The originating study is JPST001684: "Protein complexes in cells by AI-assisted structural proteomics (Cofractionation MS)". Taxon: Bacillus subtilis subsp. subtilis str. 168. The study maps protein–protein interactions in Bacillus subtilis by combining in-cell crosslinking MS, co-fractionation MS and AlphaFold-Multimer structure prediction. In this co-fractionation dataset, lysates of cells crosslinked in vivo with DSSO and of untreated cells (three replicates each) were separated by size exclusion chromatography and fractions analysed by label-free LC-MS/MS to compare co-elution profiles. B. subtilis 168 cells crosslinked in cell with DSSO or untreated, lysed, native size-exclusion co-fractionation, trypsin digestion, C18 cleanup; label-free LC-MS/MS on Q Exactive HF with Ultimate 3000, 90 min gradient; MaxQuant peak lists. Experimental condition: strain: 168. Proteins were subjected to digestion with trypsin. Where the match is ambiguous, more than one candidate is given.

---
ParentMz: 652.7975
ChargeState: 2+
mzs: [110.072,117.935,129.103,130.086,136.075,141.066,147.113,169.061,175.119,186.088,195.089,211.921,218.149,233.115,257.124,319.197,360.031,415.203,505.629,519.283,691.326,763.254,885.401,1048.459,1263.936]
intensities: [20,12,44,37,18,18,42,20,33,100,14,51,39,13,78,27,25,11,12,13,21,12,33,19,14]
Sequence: ANAYGHGDAETAK
Match confidence: near certain
Chemical formula: C54H81N17O21 | Matched intensity: 71% | Source protein: Alanine racemase 1 (alr1, P10725) | Position in protein: 42-54 | Stretches of unproven order: A1-N2, G5-H6, G7-E10
Explained peaks:
- 147.113: y1 +K
- 218.149: y2 +A
- 319.197: y3 +T
- 691.326: y7
- 885.401: y9 +GH
- 1048.459: y10 +Y
- 186.088: b2 +AN
- 257.124: b3 +A
- 129.103: y1-H2O
- 130.086: y1-NH3
- 169.061: b2-NH3
- 195.089: int. GH
- 110.072: H immonium
- 136.075: Y immonium